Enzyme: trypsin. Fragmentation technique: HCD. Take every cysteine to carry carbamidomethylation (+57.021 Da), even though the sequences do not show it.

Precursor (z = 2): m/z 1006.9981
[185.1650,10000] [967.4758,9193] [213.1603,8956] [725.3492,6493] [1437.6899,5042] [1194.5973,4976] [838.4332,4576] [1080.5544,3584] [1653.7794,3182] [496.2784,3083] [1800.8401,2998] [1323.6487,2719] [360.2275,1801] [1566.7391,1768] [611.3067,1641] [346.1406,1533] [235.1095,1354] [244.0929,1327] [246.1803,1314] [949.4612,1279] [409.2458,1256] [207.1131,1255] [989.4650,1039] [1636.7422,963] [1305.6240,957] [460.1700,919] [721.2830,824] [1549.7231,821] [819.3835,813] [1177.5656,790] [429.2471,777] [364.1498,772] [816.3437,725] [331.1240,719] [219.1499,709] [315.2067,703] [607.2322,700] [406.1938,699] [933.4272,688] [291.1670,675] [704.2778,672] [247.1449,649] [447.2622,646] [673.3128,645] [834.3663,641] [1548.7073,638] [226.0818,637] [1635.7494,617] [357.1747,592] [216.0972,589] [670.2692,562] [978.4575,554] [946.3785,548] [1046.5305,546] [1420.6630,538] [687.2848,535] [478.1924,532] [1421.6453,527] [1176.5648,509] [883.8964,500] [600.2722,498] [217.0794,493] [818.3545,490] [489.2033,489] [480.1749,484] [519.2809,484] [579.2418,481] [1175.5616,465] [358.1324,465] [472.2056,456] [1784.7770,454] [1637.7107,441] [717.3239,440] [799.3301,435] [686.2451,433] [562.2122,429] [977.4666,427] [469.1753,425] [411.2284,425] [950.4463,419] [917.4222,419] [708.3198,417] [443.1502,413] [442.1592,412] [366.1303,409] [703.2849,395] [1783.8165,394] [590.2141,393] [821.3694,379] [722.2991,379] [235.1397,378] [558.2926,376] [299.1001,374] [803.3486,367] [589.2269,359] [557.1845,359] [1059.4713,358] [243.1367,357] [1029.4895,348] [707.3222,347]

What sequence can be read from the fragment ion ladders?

Taking the precursor at m/z 1006.9981 with its charge of 2+, we get a neutral mass of 2011.982 Da.

Series: y; read from: C-terminus; start: water plus a proton (19.018):
y2 246.1803: +227.1625 = tentatively K + V, order unknown
y3 409.2458: +163.0655 = Y
y4 496.2784: +87.0326 = S
y5 611.3067: +115.0283 = D
y6 725.3492: +114.0425 = N
y7 838.4332: +113.0840 = L/I
y8 967.4758: +129.0426 = E
y9 1080.5544: +113.0786 = L/I
y10 1194.5973: +114.0429 = N
y11 1323.6487: +129.0514 = E
y12 1437.6899: +114.0412 = N
y13 1566.7391: +129.0492 = E
y14 1653.7794: +87.0403 = S
y15 1800.8401: +147.0607 = F
Spacing between the final y ion and MH+: 212.15 = tentatively L/I + V, order unknown

Stepping through the b ions from the N-terminus, beginning from a proton (1.007):
b2 213.1603: +212.1530 = tentatively L/I + V, order unknown
b3 360.2275: +147.0672 = F
b4 447.2622: +87.0347 = S
b? 819.3835: +372.1213 = a stretch of undetermined residues
b? 933.4272: +114.0437 = N
b? 1046.5305: +113.1033 = L/I
b? 1175.5616: +129.0311 = E

Together the steps give <212.1530>FSENENLELNDSY<227.1625>, with each open stretch written as its mass. L is written for L/I.

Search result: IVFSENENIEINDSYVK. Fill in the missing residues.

The gap of 212.1530 is IV, calculated 212.152.
The gap of 227.1625 is VK, calculated 227.163.
Its calculated mass is 2011.974 Da, and the precursor gives 2011.982.

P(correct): 99%
Peak assignments: 185.17 [a2], 207.11 [internal FS-CO], 213.16 [b2], 216.10 [internal EN-CO], 219.15 [internal VF-CO], 226.08 [internal EN-H2O], 235.11 [internal FS], 243.14 [internal IE], 244.09 [internal EN], 246.18 [y2], 247.14 [internal VF], 331.12 [internal SEN], 346.14 [internal FSE-H2O], 360.23 [b3], 364.15 [internal FSE], 366.13 [internal DSY], 409.25 [y3], 429.25 [b4-H2O], 447.26 [b4], 460.17 [internal SENE], 472.21 [internal EIND], 478.19 [internal FSEN], 480.17 [internal NDSY], 496.28 [y4], 558.29 [b5-H2O], 611.31 [y5], 673.31 [b6-NH3], 708.32 [y6-NH3], 725.35 [y6], 819.38 [b7], 838.43 [y7], 933.43 [b8], 949.46 [y8-H2O], 950.45 [y16²⁺], 967.48 [y8], 1029.49 [b9-NH3], 1046.53 [b9], 1080.55 [y9], 1175.56 [b10], 1176.56 [b10 iso1], 1177.57 [y10-NH3], 1194.60 [y10], 1305.62 [y11-H2O], 1323.65 [y11], 1420.66 [y12-NH3], 1437.69 [y12], 1548.71 [y13-H2O], 1549.72 [y13-NH3], 1566.74 [y13], 1635.75 [y14-H2O], 1636.74 [y14-NH3], 1653.78 [y14], 1783.82 [y15-NH3], 1800.84 [y15]